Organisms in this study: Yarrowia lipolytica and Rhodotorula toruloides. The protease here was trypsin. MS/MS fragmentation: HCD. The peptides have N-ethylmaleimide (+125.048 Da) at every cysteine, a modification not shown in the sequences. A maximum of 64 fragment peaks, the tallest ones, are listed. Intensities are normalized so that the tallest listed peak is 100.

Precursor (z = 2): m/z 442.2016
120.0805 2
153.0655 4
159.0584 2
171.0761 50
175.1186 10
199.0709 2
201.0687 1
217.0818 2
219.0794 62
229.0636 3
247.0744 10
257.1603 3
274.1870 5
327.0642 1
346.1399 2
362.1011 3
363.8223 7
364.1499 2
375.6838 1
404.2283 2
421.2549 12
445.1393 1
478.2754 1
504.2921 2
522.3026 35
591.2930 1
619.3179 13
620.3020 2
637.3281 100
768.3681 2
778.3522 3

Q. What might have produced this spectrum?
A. DMDTFVR - 99%

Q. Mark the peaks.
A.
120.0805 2 immonium F
153.0655 4 ?
159.0584 2 ?
171.0761 50 ?
175.1186 10 y1
199.0709 2 int DT-H2O
201.0687 1 ?
217.0818 2 int DT
219.0794 62 a2
229.0636 3 b2-H2O
247.0744 10 b2
257.1603 3 y2-NH3
274.1870 5 y2
327.0642 1 ?
346.1399 2 int DTF-H2O
362.1011 3 b3
363.8223 7 ?
364.1499 2 int DTF
375.6838 1 y6-H2O 2+
404.2283 2 y3-NH3
421.2549 12 y3
445.1393 1 b4-H2O
478.2754 1 ?
504.2921 2 y4-H2O
522.3026 35 y4
591.2930 1 ?
619.3179 13 y5-H2O
620.3020 2 y5-NH3
637.3281 100 y5
768.3681 2 y6
778.3522 3 ?

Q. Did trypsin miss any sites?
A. Missed cleavages: none.

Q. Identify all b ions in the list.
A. b2 and b3.

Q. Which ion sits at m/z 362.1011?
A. That's b3 at m/z 362.1011, in other words the first 3 residues (DMD), charge 1+.

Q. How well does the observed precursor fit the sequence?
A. Taking 442.2026 as the calculated m/z, the error equals -2.2 ppm.